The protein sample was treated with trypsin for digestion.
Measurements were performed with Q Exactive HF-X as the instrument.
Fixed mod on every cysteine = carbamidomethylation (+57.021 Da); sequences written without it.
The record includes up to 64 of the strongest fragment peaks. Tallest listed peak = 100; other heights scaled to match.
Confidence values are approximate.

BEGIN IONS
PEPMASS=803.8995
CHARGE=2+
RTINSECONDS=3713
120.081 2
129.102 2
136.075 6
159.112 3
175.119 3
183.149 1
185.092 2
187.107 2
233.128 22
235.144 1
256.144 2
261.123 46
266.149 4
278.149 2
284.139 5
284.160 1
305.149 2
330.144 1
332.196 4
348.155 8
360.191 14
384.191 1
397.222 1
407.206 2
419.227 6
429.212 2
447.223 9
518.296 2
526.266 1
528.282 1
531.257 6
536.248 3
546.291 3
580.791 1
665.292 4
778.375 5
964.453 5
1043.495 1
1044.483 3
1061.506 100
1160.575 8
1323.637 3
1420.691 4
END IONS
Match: VSPYVPWIEETMR - 0.99
PTMs: none
Calculated monoisotopic mass: 1605.7861 Da
Error: -1.0 ppm
Explained intensity: 95%
Bonds covered: 10 of 12
Precursor neutral mass: 1605.784 Da
Stretches of unproven order: V1-S2, T11-M12
Interpreted peaks:
- y1, 175.119
- y3, 407.206
- y4, 536.248
- y5, 665.292
- y6, 778.375
- y7, 964.453
- y8, 1061.506
- y8(2+), 531.257
- y9, 1160.575
- y9(2+), 580.791
- y10, 1323.637
- y11, 1420.691
- b2, 187.107
- b3, 284.160
- b4, 447.223
- b5, 546.291
- y8-H2O, 1043.495
- y8-NH3, 1044.483
- b3-H2O, 266.149
- b4-H2O, 429.212
- b5-H2O, 528.282
- a2, 159.112
- a4, 419.227
- a5, 518.296
- int SP, 185.092
- int PY-CO, 233.128
- int PW-CO, 256.144
- int PY, 261.123
- int PW, 284.139
- int SPY-H2O, 330.144
- int SPY, 348.155
- int PYV, 360.191
- int PWI, 397.222
- int PWIE, 526.266
- imm. Y, 136.075